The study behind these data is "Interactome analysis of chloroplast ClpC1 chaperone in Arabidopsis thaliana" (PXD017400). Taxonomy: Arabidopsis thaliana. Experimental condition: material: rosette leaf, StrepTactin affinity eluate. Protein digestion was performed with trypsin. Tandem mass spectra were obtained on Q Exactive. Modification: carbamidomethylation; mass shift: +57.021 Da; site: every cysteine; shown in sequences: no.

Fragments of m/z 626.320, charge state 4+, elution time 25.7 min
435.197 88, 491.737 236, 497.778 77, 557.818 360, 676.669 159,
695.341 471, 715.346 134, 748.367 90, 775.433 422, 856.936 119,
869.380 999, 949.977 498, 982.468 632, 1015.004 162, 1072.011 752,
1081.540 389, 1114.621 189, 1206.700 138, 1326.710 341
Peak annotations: 775.433 y7+; 1114.621 y10+ +PNK; 557.818 y10++; 1326.710 y12+ +PD; 856.936 y15++ +EEK; 949.977 y17++ +GE; 676.669 y18+++ +E; 1072.011 y19++ +D
Best hit: IFVDEGEEEKPDPNKPYTLGPK (0.90)
PTMs: none
Formula: C113H172N26O38
Theoretical neutral mass: 2501.2326 Da
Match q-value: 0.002
Measured neutral mass: 2501.251 Da
Order not shown by the fragments: I1-V3, G6-E7, E8-K10, P11-D12, P13-K15, P16-K22